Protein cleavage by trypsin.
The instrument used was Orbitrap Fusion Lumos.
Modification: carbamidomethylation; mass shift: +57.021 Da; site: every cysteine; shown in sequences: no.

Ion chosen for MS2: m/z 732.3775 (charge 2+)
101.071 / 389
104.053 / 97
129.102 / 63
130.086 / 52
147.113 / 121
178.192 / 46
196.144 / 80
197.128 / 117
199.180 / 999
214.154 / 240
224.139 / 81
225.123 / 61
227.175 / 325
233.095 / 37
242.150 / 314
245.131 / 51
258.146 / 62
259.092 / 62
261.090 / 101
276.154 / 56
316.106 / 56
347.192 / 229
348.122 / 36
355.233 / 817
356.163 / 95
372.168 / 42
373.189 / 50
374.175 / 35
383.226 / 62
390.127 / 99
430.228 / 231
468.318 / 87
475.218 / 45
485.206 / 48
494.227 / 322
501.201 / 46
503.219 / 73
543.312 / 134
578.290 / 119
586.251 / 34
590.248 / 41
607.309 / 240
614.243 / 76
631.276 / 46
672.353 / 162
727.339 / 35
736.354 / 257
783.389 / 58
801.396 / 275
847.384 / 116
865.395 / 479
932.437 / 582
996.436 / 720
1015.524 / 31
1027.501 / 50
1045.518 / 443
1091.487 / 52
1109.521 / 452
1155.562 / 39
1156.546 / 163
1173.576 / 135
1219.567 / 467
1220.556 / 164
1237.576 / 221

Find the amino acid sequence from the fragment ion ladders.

For the precursor at m/z 732.3775 in charge state 2+, the neutral mass is 1462.740 Da.

From a start of water plus a proton (19.018), the y ions read from the C-terminal end:
y1 147.113: +128.095 = K
y2 276.154: +129.041 = E
y3 347.192: +71.038 = A
y4 494.227: +147.035 = M(+15.99)
y5 607.309: +113.082 = L/I
y6 736.354: +129.045 = E
y7 865.395: +129.041 = E
y8 996.436: +131.041 = M
y9 1109.521: +113.085 = L/I
y10 1237.576: +128.055 = Q
Difference between MH+ and the last y ion: 226.17 = perhaps L/I + L/I

Series: b; read from: N-terminus; start: a proton (1.007):
b2 227.175: +226.168 = perhaps L/I + L/I
b3 355.233: +128.058 = Q
b4 468.318: +113.085 = L/I

Reading, N- to C-terminus: [gap 226.168]QLMEELM[Oxidation]AEK (unresolved stretches are given as masses). Any L could be I.

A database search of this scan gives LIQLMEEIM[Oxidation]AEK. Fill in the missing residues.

226.168: LI, 226.168 by calculation
Its calculated mass is 1462.741 Da, and the precursor gives 1462.740.

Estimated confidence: 99%
Peak assignments: 101.071 [imm Q] | 104.053 [imm M] | 129.102 [y1-H2O] | 130.086 [y1-NH3] | 147.113 [y1] | 199.180 [a2] | 214.154 [internal IQ-CO] | 227.175 [b2] | 233.095 [internal ME-CO] | 242.150 [internal IQ] | 245.131 [internal LM] | 258.146 [y2-H2O] | 259.092 [internal EE] | 261.090 [internal ME] | 276.154 [y2] | 347.192 [y3] | 348.122 [internal M[Oxidation]AE] | 355.233 [b3] | 356.163 [internal LME-H2O] | 373.189 [internal QLM] | 374.175 [internal LME] | 430.228 [y4-CH4SO] | 468.318 [b4] | 494.227 [y4] | 503.219 [internal LMEE] | 543.312 [y5-CH4SO] | 607.309 [y5] | 672.353 [y6-CH4SO] | 736.354 [y6] | 801.396 [y7-CH4SO] | 847.384 [y7-H2O] | 865.395 [y7] | 932.437 [y8-CH4SO] | 996.436 [y8] | 1045.518 [y9-CH4SO] | 1109.521 [y9] | 1173.576 [y10-CH4SO] | 1219.567 [y10-H2O] | 1220.556 [y10-NH3] | 1237.576 [y10]